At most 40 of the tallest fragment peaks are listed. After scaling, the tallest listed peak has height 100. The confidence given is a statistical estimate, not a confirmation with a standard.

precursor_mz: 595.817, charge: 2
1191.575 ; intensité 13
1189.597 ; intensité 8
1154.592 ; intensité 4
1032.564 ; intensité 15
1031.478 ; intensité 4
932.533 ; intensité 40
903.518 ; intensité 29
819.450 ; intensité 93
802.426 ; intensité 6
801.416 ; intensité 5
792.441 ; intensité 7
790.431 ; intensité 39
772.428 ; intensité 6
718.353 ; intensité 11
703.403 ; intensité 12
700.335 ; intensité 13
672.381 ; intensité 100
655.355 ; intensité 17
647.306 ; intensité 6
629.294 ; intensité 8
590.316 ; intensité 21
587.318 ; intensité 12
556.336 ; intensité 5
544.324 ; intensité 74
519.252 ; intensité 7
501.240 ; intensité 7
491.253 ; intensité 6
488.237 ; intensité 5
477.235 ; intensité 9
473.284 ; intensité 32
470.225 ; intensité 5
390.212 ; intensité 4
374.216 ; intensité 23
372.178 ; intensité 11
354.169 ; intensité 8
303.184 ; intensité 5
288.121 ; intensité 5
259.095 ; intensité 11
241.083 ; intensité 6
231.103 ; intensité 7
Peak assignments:
m/z 374.216: y4
m/z 473.284: y5 +V
m/z 544.324: y6 +A
m/z 672.381: y7 +Q
m/z 819.450: y8 +F
m/z 932.533: y9 +L
m/z 259.095: b2 +EE
m/z 372.178: b3 +L
m/z 519.252: b4 +F
m/z 647.306: b5 +Q
m/z 718.353: b6 +A
m/z 655.355: y7-17
m/z 802.426: y8-17
m/z 241.083: b2-18
m/z 354.169: b3-18
m/z 501.240: b4-18
m/z 629.294: b5-18
m/z 700.335: b6-18
m/z 491.253: a4
Call: EELFQAVAAGR
Confidence: high, 99%
Lower-ranked matches: -
Formula: C52H83N15O17
Monoisotopic mass: 1189.6091 Da
Intensity explained: 68%
Backbone bonds with an ion: 6 of 10
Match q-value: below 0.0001

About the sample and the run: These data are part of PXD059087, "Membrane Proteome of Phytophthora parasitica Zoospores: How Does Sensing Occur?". The sample comes from Phytophthora nicotianae. Experimental condition: material: zoospore flagella membrane fraction; time: zoospore stage; medium: V8 liquid medium, then 2% water agar for 7 days, zoospores released in water; extract: membrane-enriched (Mem-PER), SDS-PAGE gel band in-gel tryptic digest. The proteins were cleaved with trypsin. Source instrument: timsTOF Pro.